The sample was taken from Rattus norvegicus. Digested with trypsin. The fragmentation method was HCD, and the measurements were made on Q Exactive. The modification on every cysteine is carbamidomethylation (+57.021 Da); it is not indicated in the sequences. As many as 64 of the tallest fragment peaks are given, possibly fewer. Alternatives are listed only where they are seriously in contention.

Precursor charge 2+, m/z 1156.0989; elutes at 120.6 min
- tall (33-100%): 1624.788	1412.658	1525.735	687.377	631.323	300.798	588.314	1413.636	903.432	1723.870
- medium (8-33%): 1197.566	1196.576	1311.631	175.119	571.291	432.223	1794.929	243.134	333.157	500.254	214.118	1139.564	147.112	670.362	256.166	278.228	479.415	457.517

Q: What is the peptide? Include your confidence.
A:
1. GVVNFAVVITDGHVTGNPCGGIK (99%)

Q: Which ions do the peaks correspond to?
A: 147.112 is y1, 214.118 is int VN, 256.166 is b3, 333.157 is int NFA, 432.223 is int VNFA, 500.254 is b5-NH3, 571.291 is b6-NH3, 588.314 is b6, 631.323 is y6, 670.362 is b7-NH3, 687.377 is b7, 903.432 is y9, 1139.564 is y11, 1196.576 is y12, 1311.631 is y13, 1412.658 is y14, 1525.735 is y15, 1624.788 is y16, 1723.870 is y17, 1794.929 is y18